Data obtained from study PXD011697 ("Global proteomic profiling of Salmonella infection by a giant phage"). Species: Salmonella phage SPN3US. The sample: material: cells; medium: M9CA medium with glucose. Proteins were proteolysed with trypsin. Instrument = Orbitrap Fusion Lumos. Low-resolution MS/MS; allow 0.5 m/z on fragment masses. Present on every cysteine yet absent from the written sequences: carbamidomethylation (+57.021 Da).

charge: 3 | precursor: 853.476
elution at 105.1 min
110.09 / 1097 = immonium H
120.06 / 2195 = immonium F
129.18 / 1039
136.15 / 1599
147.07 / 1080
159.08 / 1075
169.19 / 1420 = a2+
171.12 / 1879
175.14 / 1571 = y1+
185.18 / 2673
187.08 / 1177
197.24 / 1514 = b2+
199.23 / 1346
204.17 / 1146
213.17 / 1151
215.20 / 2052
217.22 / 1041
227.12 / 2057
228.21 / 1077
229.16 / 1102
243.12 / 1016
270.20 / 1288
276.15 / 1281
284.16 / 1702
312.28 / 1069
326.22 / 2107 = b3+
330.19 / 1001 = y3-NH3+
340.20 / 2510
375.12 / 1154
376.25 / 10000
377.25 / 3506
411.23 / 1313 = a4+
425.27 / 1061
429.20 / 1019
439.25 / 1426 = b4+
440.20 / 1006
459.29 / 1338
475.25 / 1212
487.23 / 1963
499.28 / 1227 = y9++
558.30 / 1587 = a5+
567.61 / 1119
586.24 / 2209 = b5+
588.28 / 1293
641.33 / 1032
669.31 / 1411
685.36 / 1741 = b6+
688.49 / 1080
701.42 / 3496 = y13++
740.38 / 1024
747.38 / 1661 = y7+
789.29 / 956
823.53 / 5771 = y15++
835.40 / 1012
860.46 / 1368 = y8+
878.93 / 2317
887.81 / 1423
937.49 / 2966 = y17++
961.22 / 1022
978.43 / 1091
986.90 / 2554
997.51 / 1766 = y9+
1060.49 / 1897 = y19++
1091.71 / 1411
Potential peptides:
1) VPELFVVEPFPAVHHLVSTITAR (confidence 99%)
Monoisotopic mass: 2557.4057 Da; Precursor neutral mass: 2557.406 Da